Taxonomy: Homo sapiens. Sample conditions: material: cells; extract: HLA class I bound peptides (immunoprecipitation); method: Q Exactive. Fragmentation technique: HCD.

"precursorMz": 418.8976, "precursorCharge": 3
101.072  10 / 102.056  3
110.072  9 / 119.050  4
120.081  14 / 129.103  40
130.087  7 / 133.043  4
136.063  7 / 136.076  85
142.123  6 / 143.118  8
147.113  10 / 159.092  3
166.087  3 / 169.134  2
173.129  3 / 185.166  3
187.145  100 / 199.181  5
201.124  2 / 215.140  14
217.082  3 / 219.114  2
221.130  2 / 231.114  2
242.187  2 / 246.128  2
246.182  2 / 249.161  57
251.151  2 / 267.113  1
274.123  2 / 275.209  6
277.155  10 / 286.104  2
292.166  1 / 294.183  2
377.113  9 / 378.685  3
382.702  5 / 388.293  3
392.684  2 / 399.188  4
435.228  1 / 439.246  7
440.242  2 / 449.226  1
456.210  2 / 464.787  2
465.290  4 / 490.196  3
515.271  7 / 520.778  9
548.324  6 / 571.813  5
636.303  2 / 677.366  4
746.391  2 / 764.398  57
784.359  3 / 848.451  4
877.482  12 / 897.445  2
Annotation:
  147.113 y1 +K
  275.209 y2 +K
  388.293 y3 +L
  548.324 y4 +C[Carbamidomethyl]
  677.366 y5 +E
  764.398 y6 +S
  382.702 y6++
  877.482 y7 +I
  439.246 y7++
  520.778 y8++ +Y
  215.140 b2 +TL
  129.103 y1-H2O
  130.087 y1-NH3
  746.391 y6-H2O
  187.145 a2
  173.129 internal-IS-CO
  201.124 internal-IS
  217.082 internal-SE
  242.187 internal-LK
  246.128 internal-C[Carbamidomethyl]L-CO
  249.161 internal-LY-CO
  274.123 internal-C[Carbamidomethyl]L
  277.155 internal-LY
  377.113 internal-SEC[Carbamidomethyl]
  490.196 internal-ISEC[Carbamidomethyl]
  102.056 Imm-E
  133.043 Imm-C(cam)
  136.076 Imm-Y
Proposed peptides:
- TLYISEC[Carbamidomethyl]LKK, probability 99%
Modifications: carbamidomethylation on C7; Error: +1.6 ppm; Explained intensity: 77%; Protein match: Actin-related protein 2/3 complex subunit 3 (ARPC3, O15145); Order not shown by the fragments: T1-L2